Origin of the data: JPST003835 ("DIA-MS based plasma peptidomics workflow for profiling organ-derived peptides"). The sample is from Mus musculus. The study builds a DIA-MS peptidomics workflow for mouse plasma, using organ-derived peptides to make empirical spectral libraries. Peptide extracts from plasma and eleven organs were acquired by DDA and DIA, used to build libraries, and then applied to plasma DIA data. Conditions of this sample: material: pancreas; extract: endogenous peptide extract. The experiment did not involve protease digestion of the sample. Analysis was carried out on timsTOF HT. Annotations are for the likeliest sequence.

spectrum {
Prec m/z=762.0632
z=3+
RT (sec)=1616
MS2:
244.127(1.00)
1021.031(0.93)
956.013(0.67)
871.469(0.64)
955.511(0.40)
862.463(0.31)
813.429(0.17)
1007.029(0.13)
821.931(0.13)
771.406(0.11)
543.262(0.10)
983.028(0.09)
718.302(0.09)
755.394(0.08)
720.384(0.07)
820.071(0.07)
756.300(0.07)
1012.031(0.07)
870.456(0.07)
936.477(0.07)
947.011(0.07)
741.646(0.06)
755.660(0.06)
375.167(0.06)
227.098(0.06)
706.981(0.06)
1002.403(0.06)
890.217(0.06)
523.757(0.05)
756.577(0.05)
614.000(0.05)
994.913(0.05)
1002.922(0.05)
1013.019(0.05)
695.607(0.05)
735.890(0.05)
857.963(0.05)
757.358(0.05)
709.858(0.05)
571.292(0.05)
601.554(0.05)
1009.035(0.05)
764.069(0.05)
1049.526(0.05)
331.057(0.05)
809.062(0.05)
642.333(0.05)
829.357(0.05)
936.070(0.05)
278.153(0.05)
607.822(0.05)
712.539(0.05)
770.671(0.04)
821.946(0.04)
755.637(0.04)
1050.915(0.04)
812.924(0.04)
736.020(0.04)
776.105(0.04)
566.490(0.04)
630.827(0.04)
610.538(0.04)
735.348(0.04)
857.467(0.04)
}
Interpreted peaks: y2 at 244.127; y3 at 375.167; y5 at 543.262; y6 at 642.333; b13^2 at 630.827; b15^2 at 735.890; b16^2 at 771.406; b17^2 at 821.931; b18^2 at 871.469; b20^2 at 955.511; b21^2 at 1021.031; y2-NH3 at 227.098; b12-H2O^2 at 571.292; b17-H2O^2 at 812.924; b18-H2O^2 at 862.463; b21-H2O^2 at 1012.031; b20^2 isotope at 956.013
Leading candidate: VAPTSVHSSVGHTPIATVPAMPQ
ID confidence: fairly high, 90%
Mods: none; Molecular formula: C100H162N28O31S; Matched intensity: 63%; Bonds covered: 7 of 22; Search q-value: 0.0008; From protein: Ribosome-binding protein 1 (Rrbp1, Q99PL5); Precursor neutral mass: 2283.168 Da